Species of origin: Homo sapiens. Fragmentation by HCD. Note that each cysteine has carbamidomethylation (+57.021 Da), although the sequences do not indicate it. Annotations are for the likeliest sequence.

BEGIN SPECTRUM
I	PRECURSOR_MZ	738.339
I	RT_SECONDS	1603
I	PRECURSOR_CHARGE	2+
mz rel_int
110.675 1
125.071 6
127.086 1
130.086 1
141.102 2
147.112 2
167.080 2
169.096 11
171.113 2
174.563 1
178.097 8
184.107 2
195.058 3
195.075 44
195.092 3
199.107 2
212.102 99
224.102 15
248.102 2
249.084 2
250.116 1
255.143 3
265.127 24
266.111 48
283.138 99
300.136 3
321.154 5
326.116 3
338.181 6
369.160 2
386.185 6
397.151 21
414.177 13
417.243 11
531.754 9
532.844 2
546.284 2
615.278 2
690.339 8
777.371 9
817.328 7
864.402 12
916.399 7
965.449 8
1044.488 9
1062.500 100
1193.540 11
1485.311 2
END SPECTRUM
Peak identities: y1 +K (147.112) | y4 +GNV (417.243) | y5 +E (546.284) | y7 +GS (690.339) | y8 +S (777.371) | y9 +S (864.402) | y10 +T (965.449) | y11 +P (1062.500) | y11++ (531.754) | y12 +M (1193.540) | b2 +NP (212.102) | b3 +A (283.138) | b4 +M (414.177) | y1-NH3 (130.086) | y11-H2O (1044.488) | b2-NH3 (195.075) | b3-H2O (265.127) | b3-NH3 (266.111) | b4-NH3 (397.151) | a2 (184.107) | a3 (255.143) | a4 (386.185) | int. PA-CO (141.102) | int. PA (169.096) | int. PT-CO (171.113) | int. PT (199.107) | int. PAM (300.136)
Best hit: NPAMPTSSGSEGNVK (confidence 99%)
PTMs: none
Backbone bonds with an ion: 10 of 14
From protein: Caspase-1 (CASP1, P29466)
Location: 120-134
Organism: Homo sapiens
Neutral mass: 1474.663 Da
Order not fixed by the main ion series: N1-P2, G9-S10, G12-V14